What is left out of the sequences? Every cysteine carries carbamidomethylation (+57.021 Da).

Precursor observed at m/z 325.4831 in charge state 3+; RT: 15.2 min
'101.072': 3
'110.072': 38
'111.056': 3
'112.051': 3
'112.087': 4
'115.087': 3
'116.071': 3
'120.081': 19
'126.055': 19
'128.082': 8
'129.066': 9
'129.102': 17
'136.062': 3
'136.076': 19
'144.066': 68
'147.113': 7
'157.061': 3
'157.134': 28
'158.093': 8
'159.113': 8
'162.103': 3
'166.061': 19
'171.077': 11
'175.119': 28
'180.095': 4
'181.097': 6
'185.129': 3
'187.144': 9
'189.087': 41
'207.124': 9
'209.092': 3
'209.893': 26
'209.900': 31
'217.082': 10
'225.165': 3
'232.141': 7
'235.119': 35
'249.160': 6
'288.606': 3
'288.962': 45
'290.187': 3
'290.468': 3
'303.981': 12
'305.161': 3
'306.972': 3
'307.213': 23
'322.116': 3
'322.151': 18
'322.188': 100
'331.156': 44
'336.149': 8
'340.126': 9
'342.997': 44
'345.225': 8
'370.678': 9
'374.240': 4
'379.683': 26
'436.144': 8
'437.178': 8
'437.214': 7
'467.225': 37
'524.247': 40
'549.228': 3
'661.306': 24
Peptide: DTPHSDFR
Match probability: 99%
Mods: none; Calculated mass: 973.4254 Da; Precursor mass error: +2.2 ppm; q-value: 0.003; Neutral mass: 973.427 Da; Stretches of unproven order: D1-T2
Assigned peaks:
mz,ion
110.072,H immonium
112.087,R-NH3 immonium
120.081,F immonium
158.093,y1-NH3
175.119,y1
189.087,a2
207.124,internal-PH-CO
217.082,b2
235.119,internal-PH
305.161,y2-NH3
322.116,internal-HSD-H2O
322.151,y5-H2O 2+
322.188,y2
331.156,y5 2+
340.126,internal-HSD
370.678,y6-H2O 2+
379.683,y6 2+
437.178,internal-PHSD
437.214,y3
524.247,y4
661.306,y5

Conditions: Sample source (organism): Mus musculus. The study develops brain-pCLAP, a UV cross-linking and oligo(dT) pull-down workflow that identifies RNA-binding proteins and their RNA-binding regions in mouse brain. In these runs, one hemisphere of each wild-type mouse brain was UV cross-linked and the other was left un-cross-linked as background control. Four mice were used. Recorded for this sample: material: brain hemisphere dissociated cells; genotype: wild type (R6/2 littermate); treatment: UV cross-linked (254 nm); extract: oligo(dT) pull-down of RNA-bound peptides; method: Q Exactive HF, C18 nanoLC, DDA. The sample was digested using trypsin. Fragmentation: HCD.